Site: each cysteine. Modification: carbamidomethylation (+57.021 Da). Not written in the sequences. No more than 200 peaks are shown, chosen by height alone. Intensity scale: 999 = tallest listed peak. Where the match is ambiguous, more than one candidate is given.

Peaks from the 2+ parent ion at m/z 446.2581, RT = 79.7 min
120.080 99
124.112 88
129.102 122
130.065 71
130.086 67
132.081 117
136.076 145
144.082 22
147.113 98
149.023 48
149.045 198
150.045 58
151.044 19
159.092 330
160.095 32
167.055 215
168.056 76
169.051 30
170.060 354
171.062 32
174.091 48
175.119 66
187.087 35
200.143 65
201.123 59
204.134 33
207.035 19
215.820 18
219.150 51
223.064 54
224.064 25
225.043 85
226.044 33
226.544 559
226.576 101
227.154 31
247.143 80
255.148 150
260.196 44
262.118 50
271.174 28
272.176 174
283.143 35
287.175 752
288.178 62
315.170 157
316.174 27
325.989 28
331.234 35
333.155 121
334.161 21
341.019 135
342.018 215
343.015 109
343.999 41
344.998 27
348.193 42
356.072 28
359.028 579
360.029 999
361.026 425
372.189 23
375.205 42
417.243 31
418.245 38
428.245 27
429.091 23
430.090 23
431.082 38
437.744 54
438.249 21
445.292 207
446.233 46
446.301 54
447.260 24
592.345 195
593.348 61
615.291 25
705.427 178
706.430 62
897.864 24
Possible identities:
* WLFNALK [0.98]
Mods: none
Chemical formula: C45H66N10O9
Intensity explained: 18%
Backbone bonds with an ion: 5 of 6
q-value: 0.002
Residues whose order the peaks leave open: F3-N4
Marked peaks: imm(W) at 159.092 | y5 at 592.345 | y6 at 705.427 | a2 at 272.176 | y1-H2O at 129.102 | imm(F) at 120.080 | y1 at 147.113 | y1-NH3 at 130.086 | y6 isotope at 706.430 | y5 isotope at 593.348 | precursor-NH3++ at 437.744 | y2 at 260.196 | y3 at 331.234 | imm(W) isotope at 160.095 | b5-NH3 at 615.291 | precursor-NH3++ isotope at 438.249

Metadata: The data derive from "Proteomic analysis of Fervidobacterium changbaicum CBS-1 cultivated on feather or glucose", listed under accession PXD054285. The sample is from Fervidobacterium changbaicum. Conditions of this sample: strain: CBS-1; genome: CP026721. Protease used: trypsin. MS/MS acquired on Orbitrap Exploris 480.